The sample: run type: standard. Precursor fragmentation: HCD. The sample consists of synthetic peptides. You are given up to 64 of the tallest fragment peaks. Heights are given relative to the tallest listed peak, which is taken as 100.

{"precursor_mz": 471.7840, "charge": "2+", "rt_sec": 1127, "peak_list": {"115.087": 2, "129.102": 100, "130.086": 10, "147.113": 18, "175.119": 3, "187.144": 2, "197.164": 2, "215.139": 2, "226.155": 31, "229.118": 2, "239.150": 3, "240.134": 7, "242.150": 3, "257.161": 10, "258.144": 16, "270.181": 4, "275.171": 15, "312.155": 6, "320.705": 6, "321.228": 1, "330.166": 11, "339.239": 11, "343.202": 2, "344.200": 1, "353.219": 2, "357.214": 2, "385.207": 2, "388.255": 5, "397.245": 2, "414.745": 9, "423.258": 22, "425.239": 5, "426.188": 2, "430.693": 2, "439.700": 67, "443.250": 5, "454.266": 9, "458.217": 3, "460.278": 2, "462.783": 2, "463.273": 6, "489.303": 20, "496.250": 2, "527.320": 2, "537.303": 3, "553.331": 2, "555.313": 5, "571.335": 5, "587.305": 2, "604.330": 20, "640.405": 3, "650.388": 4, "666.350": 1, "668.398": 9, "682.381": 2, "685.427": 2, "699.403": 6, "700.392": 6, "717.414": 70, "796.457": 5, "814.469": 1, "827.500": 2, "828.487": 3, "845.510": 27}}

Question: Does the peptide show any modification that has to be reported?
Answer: Nope.

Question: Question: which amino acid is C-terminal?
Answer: Lysine (K).

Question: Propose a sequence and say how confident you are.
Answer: PKLDTLQK [firm, 99%]

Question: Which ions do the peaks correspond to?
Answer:
y1-H2O	129.102
y1-NH3	130.086
y1	147.113
internal TL-CO	187.144
internal TL	215.139
b2	226.155
internal LD	229.118
internal LQ	242.150
y2-H2O	257.161
y2-NH3	258.144
y2	275.171
internal LDT-H2O	312.155
b3-H2O	321.228
internal LDT	330.166
b3	339.239
internal KLD	357.214
y3	388.255
y7-NH3^2+	414.745
y7^2+	423.258
internal LDTL	443.250
b4	454.266
prec-H2O^2+	462.783
prec-NH3^2+	463.273
y4	489.303
a5	527.320
b5-H2O	537.303
b5	555.313
y5-NH3	587.305
y5	604.330
a6	640.405
b6-H2O	650.388
b6	668.398
y6-H2O	699.403
y6-NH3	700.392
y6	717.414
b7	796.457
y7-H2O	827.500
y7-NH3	828.487
y7	845.510

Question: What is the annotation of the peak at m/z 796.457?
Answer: The peak at m/z 796.457 is assigned to b7, which represents the first 7 residues (PKLDTLQ), charge 1+.

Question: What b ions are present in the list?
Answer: b2, b3, b4, b5, b6 and b7.

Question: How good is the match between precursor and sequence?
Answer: The calculated value is m/z 471.7846, and the resulting error is -1.2 ppm.

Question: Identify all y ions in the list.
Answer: y1, y2, y3, y4, y5, y6 and y7.